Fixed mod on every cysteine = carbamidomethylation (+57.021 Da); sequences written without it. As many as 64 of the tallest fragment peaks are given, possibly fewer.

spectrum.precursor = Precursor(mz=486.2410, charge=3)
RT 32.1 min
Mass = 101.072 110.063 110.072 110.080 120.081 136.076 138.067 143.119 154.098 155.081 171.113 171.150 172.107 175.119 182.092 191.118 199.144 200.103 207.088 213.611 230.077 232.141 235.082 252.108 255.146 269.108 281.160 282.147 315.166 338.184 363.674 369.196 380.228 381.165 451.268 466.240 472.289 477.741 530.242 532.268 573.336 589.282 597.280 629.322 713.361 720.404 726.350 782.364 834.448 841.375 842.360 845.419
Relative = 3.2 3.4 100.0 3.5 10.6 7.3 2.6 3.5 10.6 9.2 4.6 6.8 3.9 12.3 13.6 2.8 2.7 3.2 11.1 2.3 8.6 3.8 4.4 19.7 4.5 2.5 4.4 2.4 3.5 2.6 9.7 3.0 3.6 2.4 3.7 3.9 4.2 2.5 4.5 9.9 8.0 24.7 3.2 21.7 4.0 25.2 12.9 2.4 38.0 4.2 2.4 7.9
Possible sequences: {"QAVVAFDHGYHGR": "99%"}
Error: +0.3 ppm
Share of listed intensity explained: 60%
Cleavages seen: 9 of 12
Observed mass: 1455.701 Da
Order not fixed by the main ion series: Q1-A2, A5-F6
Ion assignments: 101.072: a1 | 110.072: imm(H) | 120.081: imm(F) | 136.076: imm(Y) | 143.119: int AV-28 | 171.113: int AV | 171.150: int VV-28 | 172.107: a2 | 175.119: y1 | 182.092: b2-18 | 199.144: int VV | 200.103: b2 | 232.141: y2 | 281.160: b3-18 | 282.147: b3-17 | 363.674: y6(2+) | 369.196: y3 | 380.228: b4-18 | 451.268: b5-18 | 530.242: y9(2+) | 532.268: y4 | 589.282: y5 | 629.322: y11(2+) | 713.361: b7-18 | 726.350: y6 | 841.375: y7
Further peaks fit a co-eluting peptide: HNFTSIPR [z=2] - 252.108: b2 | 472.289: y4 | 573.336: y5 | 720.404: y6 | 834.448: y7

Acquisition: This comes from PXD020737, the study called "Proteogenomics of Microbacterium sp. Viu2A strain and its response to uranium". Biological source: Microbacterium sp. Sample details: strain: Viu2A. The proteins underwent trypsin digestion. Acquisition was done on Q Exactive HF.